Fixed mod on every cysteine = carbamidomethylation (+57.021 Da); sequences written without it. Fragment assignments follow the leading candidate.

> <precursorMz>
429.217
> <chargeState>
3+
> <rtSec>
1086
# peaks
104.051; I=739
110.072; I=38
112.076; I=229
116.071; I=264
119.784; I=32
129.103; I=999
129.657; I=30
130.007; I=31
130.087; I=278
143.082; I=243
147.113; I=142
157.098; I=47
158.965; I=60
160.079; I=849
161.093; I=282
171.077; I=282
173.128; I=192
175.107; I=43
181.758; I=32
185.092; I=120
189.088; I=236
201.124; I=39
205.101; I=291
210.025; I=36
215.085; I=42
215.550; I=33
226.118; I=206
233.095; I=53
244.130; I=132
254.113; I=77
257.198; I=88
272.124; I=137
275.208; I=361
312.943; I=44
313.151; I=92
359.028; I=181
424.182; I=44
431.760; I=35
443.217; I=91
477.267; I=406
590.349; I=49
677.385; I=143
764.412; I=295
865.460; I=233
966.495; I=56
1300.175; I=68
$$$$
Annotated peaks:
y1-H2O 129.103
imm M 104.051
y4 477.267
y2 275.208
y7 764.412
a2 205.101
y1-NH3 130.087
y8 865.460
y6 677.385
y1 147.113
y2-H2O 257.198
y9 966.495
b2 233.095
y5 590.349
b2-H2O 215.085
Possible sequences:
  MTSTTSSLSDKK (99%)
Molecular formula: C51H92N14O22S; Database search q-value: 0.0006; Protein: TIGR02185 family protein (HMPREF9195_00189, A0AA87THG7); Location: 1-12

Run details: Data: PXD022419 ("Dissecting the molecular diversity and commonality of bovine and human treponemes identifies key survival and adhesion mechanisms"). Protease for the digest: trypsin. Instrument: Q Exactive.